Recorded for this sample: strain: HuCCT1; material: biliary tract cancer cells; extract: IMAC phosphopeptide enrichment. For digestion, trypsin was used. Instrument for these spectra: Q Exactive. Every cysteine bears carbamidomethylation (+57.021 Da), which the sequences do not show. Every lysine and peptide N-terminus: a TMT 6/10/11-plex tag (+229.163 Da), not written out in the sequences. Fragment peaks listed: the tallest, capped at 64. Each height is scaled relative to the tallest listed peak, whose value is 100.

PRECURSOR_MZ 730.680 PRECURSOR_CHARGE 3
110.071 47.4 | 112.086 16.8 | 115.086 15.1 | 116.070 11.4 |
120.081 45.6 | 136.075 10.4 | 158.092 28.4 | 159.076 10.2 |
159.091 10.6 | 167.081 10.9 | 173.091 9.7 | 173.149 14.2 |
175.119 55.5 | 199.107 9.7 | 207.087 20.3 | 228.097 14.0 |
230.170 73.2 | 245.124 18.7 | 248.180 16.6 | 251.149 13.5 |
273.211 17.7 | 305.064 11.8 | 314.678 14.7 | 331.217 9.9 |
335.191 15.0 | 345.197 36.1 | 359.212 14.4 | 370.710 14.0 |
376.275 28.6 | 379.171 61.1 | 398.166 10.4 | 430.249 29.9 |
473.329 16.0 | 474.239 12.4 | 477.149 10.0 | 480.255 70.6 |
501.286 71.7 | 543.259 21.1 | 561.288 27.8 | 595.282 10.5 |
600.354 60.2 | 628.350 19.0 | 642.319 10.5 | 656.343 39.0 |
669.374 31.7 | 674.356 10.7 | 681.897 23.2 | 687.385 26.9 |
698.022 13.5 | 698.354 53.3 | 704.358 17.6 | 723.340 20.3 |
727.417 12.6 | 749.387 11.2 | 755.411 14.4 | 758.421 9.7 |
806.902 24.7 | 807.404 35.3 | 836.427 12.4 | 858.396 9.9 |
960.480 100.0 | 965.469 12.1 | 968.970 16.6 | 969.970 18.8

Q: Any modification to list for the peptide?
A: Yes, specifically phosphorylation on S3.

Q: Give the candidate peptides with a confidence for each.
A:
1. DES[Phospho]LVTDRELQDAFSR (prob. 95%)

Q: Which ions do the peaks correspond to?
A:
* 175.119 = y1
* 480.255 = y4
* 595.282 = y5
* 723.340 = y6
* 836.427 = y7
* 965.469 = y8
* 561.288 = y9²⁺
* 345.197 = b1
* 474.239 = b2
* 158.092 = y1-NH3
* 245.124 = y2-NH3
* 543.259 = b3-H3PO4
* 656.343 = b4-H3PO4
* 755.411 = b5-H3PO4
* 749.387 = b11-H3PO4²⁺
* 806.902 = b12-H3PO4²⁺
* 698.022 = precursor-H3PO4³⁺
* 112.086 = immonium R-NH3
* 120.081 = immonium F
* 230.170 = whole tag
* 807.404 = b12-H3PO4²⁺ iso1

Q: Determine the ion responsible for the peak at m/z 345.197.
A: m/z 345.197 is due to b1, that is, the first residue (D), charge 1+.

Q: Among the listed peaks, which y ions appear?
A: y1, y4, y5, y6, y7, y8 and y9.